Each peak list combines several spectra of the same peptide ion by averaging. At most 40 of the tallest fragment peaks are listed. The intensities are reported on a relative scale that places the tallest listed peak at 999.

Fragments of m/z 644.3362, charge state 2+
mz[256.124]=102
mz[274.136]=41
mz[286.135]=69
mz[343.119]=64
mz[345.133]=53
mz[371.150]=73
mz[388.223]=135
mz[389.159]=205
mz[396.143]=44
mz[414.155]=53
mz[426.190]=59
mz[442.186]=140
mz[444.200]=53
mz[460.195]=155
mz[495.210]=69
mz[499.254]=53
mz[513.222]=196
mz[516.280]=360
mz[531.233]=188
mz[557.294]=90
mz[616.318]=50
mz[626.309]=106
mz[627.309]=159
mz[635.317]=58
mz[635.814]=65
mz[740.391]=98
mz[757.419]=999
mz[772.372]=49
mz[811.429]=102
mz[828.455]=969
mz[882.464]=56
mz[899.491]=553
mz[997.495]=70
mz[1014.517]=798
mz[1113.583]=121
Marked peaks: 388.223 is y3, 516.280 is y4, 757.419 is y6, 828.455 is y7, 899.491 is y8, 1014.517 is y9, 1113.583 is y10, 557.294 is y10²⁺, 274.136 is b3, 389.159 is b4, 460.195 is b5, 531.233 is b6, 772.372 is b8, 499.254 is y4-NH3, 627.309 is y5-NH3, 740.391 is y6-NH3, 811.429 is y7-NH3, 882.464 is y8-NH3, 997.495 is y9-NH3, 256.124 is b3-H2O, 371.150 is b4-H2O, 442.186 is b5-H2O, 513.222 is b6-H2O, 626.309 is b7-H2O, 635.317 is p-H2O²⁺, 635.814 is p-NH3²⁺, 286.135 is internal VDA
Best match: SSVDAALQQNVR - 99%
Theoretical neutral mass: 1286.6579 Da | Share of listed intensity explained: 93% | Bonds covered: 7 of 11 | Order taken from the database: L7-Q8, N10-R12

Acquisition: The sample was sourced from Zea mays. Ion dissociation was performed by CID.